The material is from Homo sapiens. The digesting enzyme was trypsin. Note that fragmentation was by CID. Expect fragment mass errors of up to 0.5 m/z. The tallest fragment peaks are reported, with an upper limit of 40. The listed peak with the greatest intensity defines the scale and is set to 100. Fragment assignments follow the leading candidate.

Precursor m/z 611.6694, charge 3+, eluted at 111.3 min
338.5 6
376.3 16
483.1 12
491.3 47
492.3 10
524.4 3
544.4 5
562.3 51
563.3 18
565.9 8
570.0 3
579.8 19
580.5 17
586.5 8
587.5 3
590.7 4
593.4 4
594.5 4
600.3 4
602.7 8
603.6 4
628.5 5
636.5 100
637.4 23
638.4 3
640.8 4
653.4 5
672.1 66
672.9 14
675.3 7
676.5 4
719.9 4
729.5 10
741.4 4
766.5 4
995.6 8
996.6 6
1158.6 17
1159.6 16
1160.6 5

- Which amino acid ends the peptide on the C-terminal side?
  K (lysine).

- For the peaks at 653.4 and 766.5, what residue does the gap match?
  Difference 113.1, in line with leucine or isoleucine (L/I) (residue mass 113.1).

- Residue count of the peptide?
  Its length is 15 residues.

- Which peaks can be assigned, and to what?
  376.3 y1 +K[TMT6plex], 491.3 y2 +D, 562.3 y3 +A, 675.3 y4 +L, 338.5 y4 2+, 653.4 b7, 766.5 b8 +L, 995.6 b10 +ND, 1158.6 b11 +Y, 579.8 b11 2+, 636.5 b12 2+ +L, 672.1 b13 2+ +A, 729.5 b14 2+ +D, 544.4 y3-H2O, 492.3 y2 13C, 563.3 y3 13C, 996.6 b10 13C

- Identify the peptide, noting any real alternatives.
  SPAGLQVLNDYLADK[TMT6plex] [secure]

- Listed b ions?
  b7, b8, b10, b11, b12, b13 and b14.

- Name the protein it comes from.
  Elongation factor 1-beta (EEF1B2, P24534), residues 8 to 22.